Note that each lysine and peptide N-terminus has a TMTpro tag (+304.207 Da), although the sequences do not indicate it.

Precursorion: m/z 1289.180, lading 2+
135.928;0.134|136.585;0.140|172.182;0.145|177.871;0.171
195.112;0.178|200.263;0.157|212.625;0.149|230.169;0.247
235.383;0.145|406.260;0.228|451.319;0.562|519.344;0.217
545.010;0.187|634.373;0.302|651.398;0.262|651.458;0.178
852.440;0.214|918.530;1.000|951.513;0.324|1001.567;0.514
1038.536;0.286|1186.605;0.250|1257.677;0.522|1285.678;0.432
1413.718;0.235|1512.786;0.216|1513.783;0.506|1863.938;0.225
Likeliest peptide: TIDW(+31.99)VSFVEVM(+15.99)PQNQK
Match confidence: 90%
Other contenders: -
Calculated mass: 2576.3442 Da
Intensity explained: 50%
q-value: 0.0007
Taxon: Mus musculus
Neutral mass: 2576.345 Da
What each peak is: 406.260 -> b1 | 451.319 -> y1 | 519.344 -> b2 | 634.373 -> b3 | 852.440 -> b4 | 918.530 -> y5 | 951.513 -> b5 | 1001.567 -> y6-CH4SO | 1038.536 -> b6 | 1413.718 -> b9 | 1512.786 -> b10

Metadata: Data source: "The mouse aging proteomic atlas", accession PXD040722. Sample source (organism): Mus musculus. Recorded for this sample: strain: C57BL/6J; genotype: wild type; mixed in run: ages 6, 15, 24 and 30 months. Protease for the digest: trypsin. The instrument used was Orbitrap Fusion Lumos.